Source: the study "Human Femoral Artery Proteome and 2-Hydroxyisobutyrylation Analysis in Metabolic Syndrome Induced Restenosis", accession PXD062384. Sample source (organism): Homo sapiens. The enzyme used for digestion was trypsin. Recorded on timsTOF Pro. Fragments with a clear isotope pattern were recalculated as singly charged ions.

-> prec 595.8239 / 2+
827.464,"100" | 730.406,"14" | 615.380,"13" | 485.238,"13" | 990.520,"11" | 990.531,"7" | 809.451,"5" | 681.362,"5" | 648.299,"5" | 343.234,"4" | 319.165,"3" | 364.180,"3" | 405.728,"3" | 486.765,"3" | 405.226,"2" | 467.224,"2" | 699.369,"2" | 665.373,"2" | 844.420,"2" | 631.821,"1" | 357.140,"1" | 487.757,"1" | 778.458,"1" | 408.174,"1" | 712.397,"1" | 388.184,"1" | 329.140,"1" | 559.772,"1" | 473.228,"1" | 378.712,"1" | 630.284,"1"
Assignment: SLYPDGSKPVK, 0.99
Precursor mass error: -0.9 ppm; Explained intensity: 74%; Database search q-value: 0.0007; Source protein: Transgelin (TAGLN, Q01995); Species: Homo sapiens; Observed mass: 1189.633 Da; Stretches of unproven order: S1-L2, G6-K8, P9-K11
Assignments: 343.234 [y3]; 357.140 [int(PDGS)]; 364.180 [b3]; 405.226 [y8-H2O²⁺]; 486.765 [y9-H2O²⁺]; 615.380 [y6]; 712.397 [y7-H2O]; 730.406 [y7]; 809.451 [y8-H2O]; 827.464 [y8]; 990.520 [y9]